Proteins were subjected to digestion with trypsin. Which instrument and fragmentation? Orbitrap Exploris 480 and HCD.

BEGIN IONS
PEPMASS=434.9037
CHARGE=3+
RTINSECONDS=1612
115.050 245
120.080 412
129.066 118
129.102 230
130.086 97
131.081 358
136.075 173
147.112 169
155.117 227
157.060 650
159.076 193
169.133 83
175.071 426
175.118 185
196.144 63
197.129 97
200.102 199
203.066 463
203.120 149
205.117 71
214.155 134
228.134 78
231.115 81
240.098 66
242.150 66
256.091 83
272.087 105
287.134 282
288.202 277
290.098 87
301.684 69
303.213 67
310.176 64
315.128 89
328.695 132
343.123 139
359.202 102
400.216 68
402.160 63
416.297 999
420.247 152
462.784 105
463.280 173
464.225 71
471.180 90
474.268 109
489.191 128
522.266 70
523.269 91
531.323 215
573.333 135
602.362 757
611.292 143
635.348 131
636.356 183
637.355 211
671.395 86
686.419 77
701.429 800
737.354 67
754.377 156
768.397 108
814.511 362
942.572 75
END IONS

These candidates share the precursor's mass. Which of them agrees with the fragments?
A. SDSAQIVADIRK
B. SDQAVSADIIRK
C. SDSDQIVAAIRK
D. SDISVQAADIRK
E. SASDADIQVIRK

A, which is SDSAQIVADIRK. The number of matched b and y ions is 12 for A, 5 for B, 5 for C, 7 for D and 5 for E.

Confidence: near certain, 99%
Ions assigned: y1-H2O 129.10 | y1-NH3 130.09 | internal SA-CO 131.08 | y1 147.11 | internal SA 159.08 | a2 175.07 | internal AQ 200.10 | b2 203.07 | internal QI-CO 214.16 | internal QI 242.15 | b3-H2O 272.09 | internal SAQ 287.13 | b3 290.10 | y5^2 301.68 | y2 303.21 | b4-H2O 343.12 | internal SAQI 400.22 | internal DSAQ 402.16 | y3 416.30 | y8-H2O^2 462.78 | y8-NH3^2 463.28 | b5-H2O 471.18 | b5 489.19 | y4 531.32 | y5 602.36 | y6 701.43 | b8-H2O 754.38 | y7 814.51 | y8 942.57